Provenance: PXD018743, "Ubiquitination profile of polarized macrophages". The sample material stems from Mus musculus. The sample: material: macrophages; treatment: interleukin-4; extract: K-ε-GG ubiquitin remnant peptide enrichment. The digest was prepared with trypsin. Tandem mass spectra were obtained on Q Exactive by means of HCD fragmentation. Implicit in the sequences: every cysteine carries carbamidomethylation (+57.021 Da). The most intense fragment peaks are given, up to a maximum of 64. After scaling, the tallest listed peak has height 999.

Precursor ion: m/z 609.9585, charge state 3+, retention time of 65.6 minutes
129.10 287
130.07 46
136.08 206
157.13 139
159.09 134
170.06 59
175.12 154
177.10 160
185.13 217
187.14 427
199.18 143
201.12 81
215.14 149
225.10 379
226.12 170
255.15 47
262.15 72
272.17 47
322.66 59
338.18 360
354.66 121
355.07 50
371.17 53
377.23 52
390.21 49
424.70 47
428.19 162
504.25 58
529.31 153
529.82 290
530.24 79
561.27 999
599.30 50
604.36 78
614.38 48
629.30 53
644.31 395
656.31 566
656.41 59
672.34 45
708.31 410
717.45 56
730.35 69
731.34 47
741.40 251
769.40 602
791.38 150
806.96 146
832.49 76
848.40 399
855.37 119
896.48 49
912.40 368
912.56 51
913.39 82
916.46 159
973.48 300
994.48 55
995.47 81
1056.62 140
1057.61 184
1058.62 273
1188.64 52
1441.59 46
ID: SHIFGGGLFGFM[Oxidation]GNQSR
Estimated probability: 99%
Modifications: oxidation on M12
Mass error: +0.8 ppm
Share of listed intensity explained: 58%
Bonds covered: 13 of 16
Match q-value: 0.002
Taxon: Mus musculus
Precursor neutral mass: 1826.854 Da
What each peak is: y1 = 175.12; y2 = 262.15; y3 = 390.21; y4 = 504.25; y5 = 561.27; y6 = 708.31; y6(2+) = 354.66; y7 = 855.37; y7(2+) = 428.19; y8 = 912.40; y9(2+) = 530.24; b2 = 225.10; b3 = 338.18; b6 = 599.30; b7 = 656.31; b8 = 769.40; b9 = 916.46; b10 = 973.48; y6-CH4SO = 644.31; y6-CH4SO(2+) = 322.66; y7-CH4SO = 791.38; y8-CH4SO = 848.40; y9-CH4SO = 995.47; a8 = 741.40